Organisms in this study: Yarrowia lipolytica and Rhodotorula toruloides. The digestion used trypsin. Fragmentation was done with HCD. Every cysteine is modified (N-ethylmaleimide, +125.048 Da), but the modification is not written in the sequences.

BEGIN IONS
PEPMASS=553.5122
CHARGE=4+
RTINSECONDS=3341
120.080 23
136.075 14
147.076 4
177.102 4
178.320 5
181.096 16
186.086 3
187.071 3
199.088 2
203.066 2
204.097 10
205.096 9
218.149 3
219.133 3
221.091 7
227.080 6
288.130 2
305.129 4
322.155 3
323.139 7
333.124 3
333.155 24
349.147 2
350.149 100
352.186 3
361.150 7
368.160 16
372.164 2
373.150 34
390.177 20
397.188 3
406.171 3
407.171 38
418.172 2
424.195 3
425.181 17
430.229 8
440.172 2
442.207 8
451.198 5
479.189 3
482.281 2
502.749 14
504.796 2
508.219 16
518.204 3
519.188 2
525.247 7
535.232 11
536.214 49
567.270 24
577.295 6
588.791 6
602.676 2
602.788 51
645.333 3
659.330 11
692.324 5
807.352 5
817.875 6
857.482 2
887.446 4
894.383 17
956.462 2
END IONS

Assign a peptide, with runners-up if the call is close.
RRQFDSVDEAISDDFPDAK (99%)

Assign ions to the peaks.
120.080 F immonium, 218.149 y2, 352.186 b5 2+, 430.229 y4, 502.749 b8 2+, 567.270 b9 2+, 577.295 y5, 602.788 b10 2+, 659.330 b11 2+, 692.324 y6, 807.352 y7, 817.875 b14 2+, 894.383 y8